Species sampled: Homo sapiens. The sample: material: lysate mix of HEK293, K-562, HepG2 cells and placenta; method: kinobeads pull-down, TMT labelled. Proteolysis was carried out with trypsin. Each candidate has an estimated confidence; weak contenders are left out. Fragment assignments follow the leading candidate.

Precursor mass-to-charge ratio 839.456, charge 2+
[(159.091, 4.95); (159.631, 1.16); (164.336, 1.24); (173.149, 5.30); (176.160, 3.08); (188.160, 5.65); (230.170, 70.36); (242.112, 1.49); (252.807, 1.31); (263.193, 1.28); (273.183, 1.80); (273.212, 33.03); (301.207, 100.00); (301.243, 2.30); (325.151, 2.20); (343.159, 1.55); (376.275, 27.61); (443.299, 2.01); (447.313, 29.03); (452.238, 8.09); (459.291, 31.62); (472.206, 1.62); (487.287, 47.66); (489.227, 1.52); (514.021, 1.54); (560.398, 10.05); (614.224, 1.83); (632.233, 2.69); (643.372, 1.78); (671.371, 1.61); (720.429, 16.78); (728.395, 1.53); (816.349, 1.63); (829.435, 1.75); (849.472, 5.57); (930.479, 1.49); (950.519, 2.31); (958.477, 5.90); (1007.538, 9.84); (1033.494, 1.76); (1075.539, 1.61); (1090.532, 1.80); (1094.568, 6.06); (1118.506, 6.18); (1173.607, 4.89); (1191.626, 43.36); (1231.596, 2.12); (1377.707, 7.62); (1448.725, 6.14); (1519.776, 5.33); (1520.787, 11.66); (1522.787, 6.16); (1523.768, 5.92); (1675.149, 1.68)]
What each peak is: 376.28 = y1; 447.31 = y2; 560.40 = y3; 720.43 = y4; 849.47 = y5; 950.52 = y6; 1007.54 = y7; 1094.57 = y8; 1191.63 = y9; 1377.71 = y10; 301.21 = b1; 487.29 = b2; 671.37 = b4; 728.40 = b5; 829.44 = b6; 958.48 = b7; 1118.51 = b8; 1231.60 = b9; 1173.61 = y9-H2O; 273.21 = a1; 459.29 = a2; 643.37 = a4; 242.11 = int PSG; 343.16 = int PSGT; 472.21 = int PSGTE; 632.23 = int PSGTEC(cam); 159.09 = imm W; 230.17 = whole tag
Match: (tmt)-AWPSGTEC(cam)IAK(tmt)
Confidence: 99%
Close rivals: none found
Modified residues: a TMT 6/10/11-plex tag on the N-terminus, carbamidomethylation on C8 and a TMT 6/10/11-plex tag on K11 | Formula: C69[13C]8H122N16[15N]2O21S | Monoisotopic mass: 1676.8962 Da | Share of listed intensity explained: 85% | Backbone bonds with an ion: 10 of 10 | Protein's organism: Homo sapiens | Cleavage: one end was not made by the enzyme